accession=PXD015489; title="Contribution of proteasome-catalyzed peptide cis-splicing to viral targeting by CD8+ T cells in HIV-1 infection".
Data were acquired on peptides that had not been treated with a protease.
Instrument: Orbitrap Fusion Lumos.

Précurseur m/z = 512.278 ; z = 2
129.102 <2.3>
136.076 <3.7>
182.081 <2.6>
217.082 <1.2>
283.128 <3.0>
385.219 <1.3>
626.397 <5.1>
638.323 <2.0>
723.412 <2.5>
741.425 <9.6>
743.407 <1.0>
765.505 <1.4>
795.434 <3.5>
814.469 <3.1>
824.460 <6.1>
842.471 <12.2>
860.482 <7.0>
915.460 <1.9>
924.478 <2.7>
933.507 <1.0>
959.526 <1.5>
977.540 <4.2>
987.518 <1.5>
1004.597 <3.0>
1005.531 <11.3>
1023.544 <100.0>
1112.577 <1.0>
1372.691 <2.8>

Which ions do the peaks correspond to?
182.081 = y1; 283.128 = y2; 795.434 = y6; 924.478 = y7; 385.219 = b3; 626.397 = b5; 741.425 = b6; 842.471 = b7; 723.412 = b6-18; 824.460 = b7-18; 1023.544 = prec; 136.076 = immonium Y

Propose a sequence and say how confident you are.
1. VERIKDTY | almost certain

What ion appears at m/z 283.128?
Peak m/z 283.128 -> y2: the last 2 residues (TY), charge 1+.